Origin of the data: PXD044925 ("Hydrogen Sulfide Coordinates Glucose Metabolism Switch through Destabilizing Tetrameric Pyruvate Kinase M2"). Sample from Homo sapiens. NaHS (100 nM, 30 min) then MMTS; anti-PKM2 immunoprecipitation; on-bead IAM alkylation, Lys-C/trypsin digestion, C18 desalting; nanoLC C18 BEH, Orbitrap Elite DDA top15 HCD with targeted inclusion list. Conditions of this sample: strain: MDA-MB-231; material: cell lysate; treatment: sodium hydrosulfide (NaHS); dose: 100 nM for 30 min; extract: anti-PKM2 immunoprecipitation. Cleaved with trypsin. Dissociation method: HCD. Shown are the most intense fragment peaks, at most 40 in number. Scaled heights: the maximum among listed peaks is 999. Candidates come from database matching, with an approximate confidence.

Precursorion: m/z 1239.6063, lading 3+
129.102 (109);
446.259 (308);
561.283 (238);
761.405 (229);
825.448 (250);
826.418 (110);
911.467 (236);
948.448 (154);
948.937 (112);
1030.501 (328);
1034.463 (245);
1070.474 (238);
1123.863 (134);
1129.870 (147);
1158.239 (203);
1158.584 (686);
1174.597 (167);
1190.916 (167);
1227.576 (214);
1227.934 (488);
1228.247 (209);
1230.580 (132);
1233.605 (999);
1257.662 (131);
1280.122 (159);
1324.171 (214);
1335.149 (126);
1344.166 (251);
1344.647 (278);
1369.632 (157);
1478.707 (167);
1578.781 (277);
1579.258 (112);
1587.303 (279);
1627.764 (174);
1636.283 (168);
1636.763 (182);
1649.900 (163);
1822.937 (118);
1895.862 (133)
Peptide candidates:
- EDGNKPGKEDGNKPGKEDGN[+0.9840]GVHVVKPGDTVN[+0.9840]DIAK (confidence 0.90)
Formula: C155H250N46O60; Error: +1.2 ppm; Matched intensity: 74%; Bond coverage: 12 of 35; From protein: Immunoglobulin G-binding protein A (spa, P38507); Protein positions: 393-428; Protein's organism: Staphylococcus aureus; Observed mass: 3715.797 Da
Explained peaks: y1-H2O (129.10), y4 (446.26), y5 (561.28), y7 (761.41), y16 2+ (825.45), b8 (826.42), y18 2+ (911.47), b18 2+ (948.45), y10 (1030.50), b20 2+ (1034.46), b10 (1070.47), y11 (1158.58), y23 2+ (1174.60), b24 2+ (1230.58), precursor-H2O 3+ (1233.61), y12 (1257.66), b25 2+ (1280.12), y26 2+ (1324.17), b26-H2O 2+ (1335.15), b26 2+ (1344.17), b13 (1369.63), b29 2+ (1478.71), b31 2+ (1578.78), y31 2+ (1587.30), b32-NH3 2+ (1627.76), b32 2+ (1636.28), y16 (1649.90), b18 (1895.86)